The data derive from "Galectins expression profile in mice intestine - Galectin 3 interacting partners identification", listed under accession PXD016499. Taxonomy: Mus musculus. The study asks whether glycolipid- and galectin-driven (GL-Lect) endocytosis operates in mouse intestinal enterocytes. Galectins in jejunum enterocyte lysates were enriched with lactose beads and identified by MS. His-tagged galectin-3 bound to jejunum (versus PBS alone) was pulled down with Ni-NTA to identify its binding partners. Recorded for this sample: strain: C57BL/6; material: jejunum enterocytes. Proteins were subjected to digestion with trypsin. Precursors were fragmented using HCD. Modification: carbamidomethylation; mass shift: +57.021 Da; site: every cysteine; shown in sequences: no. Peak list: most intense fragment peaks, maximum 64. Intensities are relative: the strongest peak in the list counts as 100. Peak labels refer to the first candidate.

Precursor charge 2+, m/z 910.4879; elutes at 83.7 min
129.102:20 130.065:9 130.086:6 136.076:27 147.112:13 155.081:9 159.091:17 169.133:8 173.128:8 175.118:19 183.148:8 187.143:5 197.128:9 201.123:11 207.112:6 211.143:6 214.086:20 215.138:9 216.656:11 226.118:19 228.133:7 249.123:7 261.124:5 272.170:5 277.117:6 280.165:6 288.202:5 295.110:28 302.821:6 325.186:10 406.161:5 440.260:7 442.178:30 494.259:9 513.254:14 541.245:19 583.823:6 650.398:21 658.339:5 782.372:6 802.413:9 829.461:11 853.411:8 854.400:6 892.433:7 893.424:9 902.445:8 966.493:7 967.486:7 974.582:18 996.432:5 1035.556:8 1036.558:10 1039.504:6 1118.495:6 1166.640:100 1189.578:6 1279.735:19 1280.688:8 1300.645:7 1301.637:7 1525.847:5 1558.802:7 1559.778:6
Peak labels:
mz,ion
175.118,y1 +R
658.339,y5
1166.640,y10
583.823,y10++
1525.847,y13 +FVI
295.110,b2 +FM(ox)
442.178,b3 +F
541.245,b4 +V
513.254,a4
ID: FM(ox)FVIPALQVAHFQR (prob. 80%)
Precursor neutral mass: 1818.961 Da